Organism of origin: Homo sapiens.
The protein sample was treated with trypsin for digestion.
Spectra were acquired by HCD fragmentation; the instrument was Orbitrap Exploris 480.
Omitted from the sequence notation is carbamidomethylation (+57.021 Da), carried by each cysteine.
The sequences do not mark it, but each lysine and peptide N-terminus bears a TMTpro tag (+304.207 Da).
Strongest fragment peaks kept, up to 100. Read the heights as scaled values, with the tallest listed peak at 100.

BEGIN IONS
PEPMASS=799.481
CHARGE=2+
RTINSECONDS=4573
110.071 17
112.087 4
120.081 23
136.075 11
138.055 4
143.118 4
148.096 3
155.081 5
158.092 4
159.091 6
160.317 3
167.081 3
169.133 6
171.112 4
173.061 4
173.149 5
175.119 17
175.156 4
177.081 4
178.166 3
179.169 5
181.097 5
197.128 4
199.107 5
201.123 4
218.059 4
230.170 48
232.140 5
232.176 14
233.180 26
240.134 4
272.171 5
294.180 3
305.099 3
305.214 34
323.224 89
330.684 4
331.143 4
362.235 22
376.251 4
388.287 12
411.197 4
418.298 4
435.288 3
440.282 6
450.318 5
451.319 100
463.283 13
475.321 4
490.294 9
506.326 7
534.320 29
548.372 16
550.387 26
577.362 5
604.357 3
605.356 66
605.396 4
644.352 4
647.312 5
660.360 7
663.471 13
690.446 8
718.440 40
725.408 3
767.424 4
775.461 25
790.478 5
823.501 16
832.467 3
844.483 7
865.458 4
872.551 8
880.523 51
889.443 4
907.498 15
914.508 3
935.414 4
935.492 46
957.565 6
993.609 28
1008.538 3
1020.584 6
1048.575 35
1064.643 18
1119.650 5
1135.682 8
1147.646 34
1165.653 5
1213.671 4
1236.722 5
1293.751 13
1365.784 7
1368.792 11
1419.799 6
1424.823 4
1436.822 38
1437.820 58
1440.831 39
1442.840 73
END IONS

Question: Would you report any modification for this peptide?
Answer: No, nothing to report.

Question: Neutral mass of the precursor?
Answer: 1596.947 Da [(m/z − 1.00728) × 2].

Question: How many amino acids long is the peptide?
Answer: It has 10 residues.

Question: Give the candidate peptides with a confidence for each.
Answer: GTAALGCLVK - 99%

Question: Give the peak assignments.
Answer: 143.118 -> internal-LG-CO, 171.112 -> internal-LG, 218.059 -> internal-GC, 305.214 -> cleaved tag, 331.143 -> internal-LGC, 362.235 -> b(1), 435.288 -> a(2), 451.319 -> y(1), 463.283 -> b(2), 506.326 -> a(3), 534.320 -> b(3), 550.387 -> y(2), 577.362 -> a(4), 605.356 -> b(4), 663.471 -> y(3), 690.446 -> a(5), 718.440 -> b(5), 775.461 -> b(6), 790.478 -> p-H2O++, 823.501 -> y(4), 880.523 -> y(5), 907.498 -> a(7), 935.492 -> b(7), 993.609 -> y(6), 1020.584 -> a(8), 1048.575 -> b(8), 1064.643 -> y(7), 1119.650 -> a(9), 1135.682 -> y(8), 1147.646 -> b(9), 1236.722 -> y(9)